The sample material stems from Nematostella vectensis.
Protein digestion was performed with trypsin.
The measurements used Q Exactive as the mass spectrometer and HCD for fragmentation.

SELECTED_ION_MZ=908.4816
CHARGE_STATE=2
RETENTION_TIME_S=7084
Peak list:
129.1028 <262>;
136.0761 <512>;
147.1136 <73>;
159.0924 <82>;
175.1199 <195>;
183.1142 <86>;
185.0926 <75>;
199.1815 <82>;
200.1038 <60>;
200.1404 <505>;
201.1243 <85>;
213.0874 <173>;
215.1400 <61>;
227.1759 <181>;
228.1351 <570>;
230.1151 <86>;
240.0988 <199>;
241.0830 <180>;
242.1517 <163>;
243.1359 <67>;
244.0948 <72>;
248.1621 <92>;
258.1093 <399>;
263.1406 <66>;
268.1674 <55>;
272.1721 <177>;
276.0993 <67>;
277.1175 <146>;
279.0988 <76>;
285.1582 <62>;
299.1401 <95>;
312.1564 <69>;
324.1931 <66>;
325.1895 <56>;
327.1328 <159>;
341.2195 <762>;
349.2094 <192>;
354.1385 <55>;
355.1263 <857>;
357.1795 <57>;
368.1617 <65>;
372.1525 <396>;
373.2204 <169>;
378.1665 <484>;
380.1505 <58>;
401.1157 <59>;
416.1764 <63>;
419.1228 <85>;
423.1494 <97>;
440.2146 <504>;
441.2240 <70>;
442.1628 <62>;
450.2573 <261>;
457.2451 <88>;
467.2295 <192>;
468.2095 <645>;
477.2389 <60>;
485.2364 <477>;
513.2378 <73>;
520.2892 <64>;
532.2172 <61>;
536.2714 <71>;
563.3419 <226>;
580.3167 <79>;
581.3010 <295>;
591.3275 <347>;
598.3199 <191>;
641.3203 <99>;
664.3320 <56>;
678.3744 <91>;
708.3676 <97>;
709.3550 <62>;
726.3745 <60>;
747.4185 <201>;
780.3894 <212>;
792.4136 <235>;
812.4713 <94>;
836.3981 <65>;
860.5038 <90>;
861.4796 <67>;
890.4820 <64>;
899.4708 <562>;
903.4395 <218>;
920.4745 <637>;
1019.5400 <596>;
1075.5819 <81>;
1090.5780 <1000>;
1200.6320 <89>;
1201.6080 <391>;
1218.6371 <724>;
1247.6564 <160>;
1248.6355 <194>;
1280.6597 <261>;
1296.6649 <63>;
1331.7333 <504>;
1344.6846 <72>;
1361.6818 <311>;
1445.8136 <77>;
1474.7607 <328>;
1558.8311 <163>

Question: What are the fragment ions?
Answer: 147.11: y1 +K, 248.16: y2 +T, 349.21: y3 +T, 450.26: y4 +T, 563.34: y5 +L, 678.37: y6 +D, 792.41: y7 +N, 920.47: y8 +Q, 1019.54: y9 +V, 1090.58: y10 +A, 1218.64: y11 +Q, 1331.73: y12 +L, 258.11: b2 +QE, 372.15: b3 +N, 485.24: b4 +L, 598.32: b5 +L, 726.37: b6 +Q, 129.10: y1-H2O, 903.44: y8-NH3, 1200.63: y11-H2O, 1201.61: y11-NH3, 240.10: b2-H2O, 241.08: b2-NH3, 354.14: b3-H2O, 355.13: b3-NH3, 467.23: b4-H2O, 468.21: b4-NH3, 580.32: b5-H2O, 581.30: b5-NH3, 708.37: b6-H2O, 709.36: b6-NH3, 780.39: b7-NH3, 230.12: a2, 457.25: a4, 899.47: precursor-H2O++, 199.18: internal LL-CO, 200.10: internal QA, 200.14: internal NL-CO, 215.14: internal LT, 227.18: internal LL, 228.14: internal NL, 242.15: internal LQ, 244.09: internal EN, 341.22: internal NLL, 357.18: internal ENL

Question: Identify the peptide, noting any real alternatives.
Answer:
- QENLLQAVQNDLTTTK (prob. 99%)

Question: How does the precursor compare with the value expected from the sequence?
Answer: Calc. m/z 908.4760, error +6.2 ppm.

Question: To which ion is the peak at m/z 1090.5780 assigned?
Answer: What appears at m/z 1090.5780 is y10, namely the last 10 residues (AVQNDLTTTK), charge 1+.

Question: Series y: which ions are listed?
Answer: y1, y2, y3, y4, y5, y6, y7, y8, y9, y10, y11 and y12.